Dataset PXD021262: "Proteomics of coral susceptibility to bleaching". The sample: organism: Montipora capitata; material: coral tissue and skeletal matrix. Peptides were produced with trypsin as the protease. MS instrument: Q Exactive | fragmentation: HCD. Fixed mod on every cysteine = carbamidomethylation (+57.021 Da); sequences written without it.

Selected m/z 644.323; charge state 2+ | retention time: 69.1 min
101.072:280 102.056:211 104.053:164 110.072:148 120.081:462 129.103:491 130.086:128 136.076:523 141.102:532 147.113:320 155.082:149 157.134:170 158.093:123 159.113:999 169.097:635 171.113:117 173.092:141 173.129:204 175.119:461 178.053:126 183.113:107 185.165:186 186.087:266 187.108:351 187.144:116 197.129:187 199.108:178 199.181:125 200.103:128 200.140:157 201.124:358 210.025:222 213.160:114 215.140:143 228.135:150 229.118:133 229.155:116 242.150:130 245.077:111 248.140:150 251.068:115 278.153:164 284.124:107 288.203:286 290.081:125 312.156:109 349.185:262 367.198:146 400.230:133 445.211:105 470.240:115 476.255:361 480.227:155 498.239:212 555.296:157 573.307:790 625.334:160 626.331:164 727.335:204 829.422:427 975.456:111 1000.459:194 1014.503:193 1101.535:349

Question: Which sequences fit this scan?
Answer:
* SVSGQGFYLSSR [0.99]

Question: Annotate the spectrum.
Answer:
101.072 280 imm Q
102.056 211 unknown
104.053 164 unknown
110.072 148 unknown
120.081 462 imm F
129.103 491 unknown
130.086 128 unknown
136.076 523 imm Y
141.102 532 unknown
147.113 320 unknown
155.082 149 unknown
157.134 170 unknown
158.093 123 y1-17
159.113 999 a2
169.097 635 b2-18
171.113 117 unknown
173.092 141 unknown
173.129 204 unknown
175.119 461 y1
178.053 126 unknown
183.113 107 unknown
185.165 186 unknown
186.087 266 unknown
187.108 351 b2
187.144 116 unknown
197.129 187 unknown
199.108 178 unknown
199.181 125 unknown
200.103 128 unknown
200.140 157 unknown
201.124 358 unknown
210.025 222 unknown
213.160 114 unknown
215.140 143 unknown
228.135 150 unknown
229.118 133 unknown
229.155 116 unknown
242.150 130 unknown
245.077 111 unknown
248.140 150 unknown
251.068 115 unknown
278.153 164 unknown
284.124 107 unknown
288.203 286 unknown
290.081 125 unknown
312.156 109 unknown
349.185 262 y3
367.198 146 unknown
400.230 133 unknown
445.211 105 unknown
470.240 115 y8-18^2
476.255 361 unknown
480.227 155 unknown
498.239 212 unknown
555.296 157 unknown
573.307 790 unknown
625.334 160 y5
626.331 164 unknown
727.335 204 unknown
829.422 427 y7
975.456 111 unknown
1000.459 194 unknown
1014.503 193 y9
1101.535 349 y10

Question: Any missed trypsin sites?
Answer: Zero missed sites.